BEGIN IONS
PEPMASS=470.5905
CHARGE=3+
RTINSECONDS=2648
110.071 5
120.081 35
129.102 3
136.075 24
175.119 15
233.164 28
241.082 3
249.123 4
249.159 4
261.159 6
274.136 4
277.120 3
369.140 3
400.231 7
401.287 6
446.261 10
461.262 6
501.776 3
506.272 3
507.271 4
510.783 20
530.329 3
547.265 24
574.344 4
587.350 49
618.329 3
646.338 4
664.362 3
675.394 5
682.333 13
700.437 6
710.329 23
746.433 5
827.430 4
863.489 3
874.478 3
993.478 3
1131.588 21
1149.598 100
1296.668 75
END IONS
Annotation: 175.119 = y1 +R, 446.261 = y7^2, 510.783 = y8^2 +E, 1149.598 = y9 +E, 1296.668 = y10 +F, 261.159 = b2 +LF, 618.329 = b10^2, 461.262 = y3-NH3, 574.344 = y4-NH3, 675.394 = y5-NH3, 746.433 = y6-NH3, 501.776 = y8-H2O^2, 1131.588 = y9-H2O, 233.164 = a2, 249.123 = internal FE-CO, 277.120 = internal FE, 120.081 = Imm-F
Possible sequences:
1. LFEEQATIFRR, good
Formula: C64H100N18O18; Monoisotopic mass: 1408.7463 Da; Intensity explained: 63%; Protein match: Signal recognition particle subunit SRP72 (SMACR_07024, A0A8S9A1F2); Position in protein: 300-310; Protein's organism: Sordaria macrospora; Measured neutral mass: 1408.750 Da; Stretches of unproven order: Q5-R10
Probably mixed in: RVSGM(ox)YLGEILR (3+, m/z 470.59): 400.231 = b4, 401.287 = y3, 530.329 = y4, 547.265 = b5, 587.350 = y5, 700.437 = y6, 710.329 = b6

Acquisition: Biological source: Sordaria macrospora. The sample: strain: R19027 (wild type); genotype: wild type; genome: PRJNA391581; material: mycelium; time: 7 days; medium: BMM liquid medium; method: trypsin digestion, pH 8. Digestion: trypsin.